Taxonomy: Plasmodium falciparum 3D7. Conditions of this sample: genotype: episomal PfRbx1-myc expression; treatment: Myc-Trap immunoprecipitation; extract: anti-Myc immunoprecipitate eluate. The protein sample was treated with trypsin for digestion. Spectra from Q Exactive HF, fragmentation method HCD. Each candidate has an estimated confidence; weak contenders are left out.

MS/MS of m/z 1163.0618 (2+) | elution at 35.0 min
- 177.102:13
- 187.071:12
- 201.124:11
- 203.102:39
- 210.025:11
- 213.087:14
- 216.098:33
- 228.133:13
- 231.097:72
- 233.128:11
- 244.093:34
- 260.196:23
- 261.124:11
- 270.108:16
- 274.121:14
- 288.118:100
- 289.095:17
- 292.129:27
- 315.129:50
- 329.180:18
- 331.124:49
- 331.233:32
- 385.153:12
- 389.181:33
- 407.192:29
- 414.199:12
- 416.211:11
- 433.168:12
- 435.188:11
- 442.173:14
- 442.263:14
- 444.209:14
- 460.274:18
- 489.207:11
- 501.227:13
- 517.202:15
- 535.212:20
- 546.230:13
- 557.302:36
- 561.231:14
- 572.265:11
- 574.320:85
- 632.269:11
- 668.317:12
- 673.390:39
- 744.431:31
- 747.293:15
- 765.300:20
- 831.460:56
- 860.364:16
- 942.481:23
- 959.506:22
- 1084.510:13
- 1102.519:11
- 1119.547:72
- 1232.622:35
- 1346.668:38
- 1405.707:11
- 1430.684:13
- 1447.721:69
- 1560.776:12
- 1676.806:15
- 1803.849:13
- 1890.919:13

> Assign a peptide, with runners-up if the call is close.
1. TEGFSGADITNLC(cam)QSAVNEAIK (0.99)

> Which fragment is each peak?
| m/z | ion |
|---|---|
| 187.07 | int EG |
| 203.10 | a2 |
| 213.09 | b2-H2O |
| 216.10 | int TN |
| 228.13 | int NL |
| 231.10 | b2 |
| 244.09 | int NE |
| 260.20 | y2 |
| 270.11 | b3-H2O |
| 274.12 | int LC(cam) |
| 288.12 | b3 |
| 289.10 | int C(cam)Q |
| 292.13 | int GFS |
| 315.13 | int NEA |
| 329.18 | int ITN |
| 331.12 | int SGAD |
| 331.23 | y3 |
| 407.19 | a4 |
| 414.20 | int AVNE |
| 435.19 | b4 |
| 442.26 | y4-H2O |
| 444.21 | int DITN |
| 460.27 | y4 |
| 557.30 | y5-NH3 |
| 561.23 | b6-H2O |
| 574.32 | y5 |
| 632.27 | b7-H2O |
| 673.39 | y6 |
| 744.43 | y7 |
| 747.29 | b8-H2O |
| 765.30 | b8 |
| 831.46 | y8 |
| 860.36 | b9-H2O |
| 942.48 | y9-NH3 |
| 959.51 | y9 |
| 1102.52 | y10-NH3 |
| 1119.55 | y10 |
| 1232.62 | y11 |
| 1346.67 | y12 |
| 1430.68 | y13-NH3 |
| 1447.72 | y13 |
| 1560.78 | y14 |
| 1890.92 | y18 |

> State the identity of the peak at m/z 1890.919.
The peak at m/z 1890.919 is assigned to y18, which represents the last 18 residues (SGADITNLCQSAVNEAIK), charge 1+.

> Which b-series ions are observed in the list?
b2, b3, b4 and b8.